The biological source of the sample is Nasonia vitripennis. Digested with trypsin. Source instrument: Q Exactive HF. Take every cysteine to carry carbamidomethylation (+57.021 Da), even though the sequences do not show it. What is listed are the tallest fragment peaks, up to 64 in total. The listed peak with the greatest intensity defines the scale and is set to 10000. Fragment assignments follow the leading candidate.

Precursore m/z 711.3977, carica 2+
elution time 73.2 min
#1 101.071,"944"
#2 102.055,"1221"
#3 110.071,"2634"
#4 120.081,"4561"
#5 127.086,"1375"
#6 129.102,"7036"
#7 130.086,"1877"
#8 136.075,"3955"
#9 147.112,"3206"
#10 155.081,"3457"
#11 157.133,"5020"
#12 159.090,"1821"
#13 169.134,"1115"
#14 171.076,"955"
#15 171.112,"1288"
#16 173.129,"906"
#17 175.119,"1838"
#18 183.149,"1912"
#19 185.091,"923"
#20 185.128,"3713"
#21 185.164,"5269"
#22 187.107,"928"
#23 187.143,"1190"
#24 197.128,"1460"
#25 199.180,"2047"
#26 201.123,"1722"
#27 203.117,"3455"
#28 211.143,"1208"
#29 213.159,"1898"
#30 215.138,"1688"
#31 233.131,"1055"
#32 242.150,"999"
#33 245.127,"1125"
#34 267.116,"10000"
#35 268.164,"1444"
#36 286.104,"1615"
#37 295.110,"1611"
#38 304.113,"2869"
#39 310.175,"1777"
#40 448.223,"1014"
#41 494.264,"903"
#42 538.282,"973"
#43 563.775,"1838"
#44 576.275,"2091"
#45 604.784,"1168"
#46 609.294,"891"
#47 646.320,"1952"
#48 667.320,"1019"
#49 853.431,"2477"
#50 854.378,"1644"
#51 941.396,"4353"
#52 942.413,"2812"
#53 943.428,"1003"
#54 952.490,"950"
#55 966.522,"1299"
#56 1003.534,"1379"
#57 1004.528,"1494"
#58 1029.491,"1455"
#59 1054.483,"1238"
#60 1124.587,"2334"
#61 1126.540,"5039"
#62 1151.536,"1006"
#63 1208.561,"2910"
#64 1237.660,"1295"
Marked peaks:
ion	m/z
imm. E	102.055
y1-H2O	129.102
y1-NH3	130.086
imm. Y	136.075
y1	147.112
a2	157.133
b2	185.128
y2	310.175
y4	538.282
y5	667.320
y7	853.431
y8	966.522
y10	1124.587
y11	1237.660
Rank 1: AILGTLSVEEVYK, probability 99%
Modified residues: none
Elemental formula: C65H108N14O21
Precursor error: -0.4 ppm
Bonds covered: 8 of 12
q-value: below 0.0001
Protein: Band 7 domain-containing protein (A0A7M7H8W5)
Observed mass: 1420.781 Da
Likely also present: VLGPLSNMDEFAK, 2+, precursor 710.86. Ions: b2 213.159, y8 941.396, y9 1054.483, y10 1151.536, y11 1208.561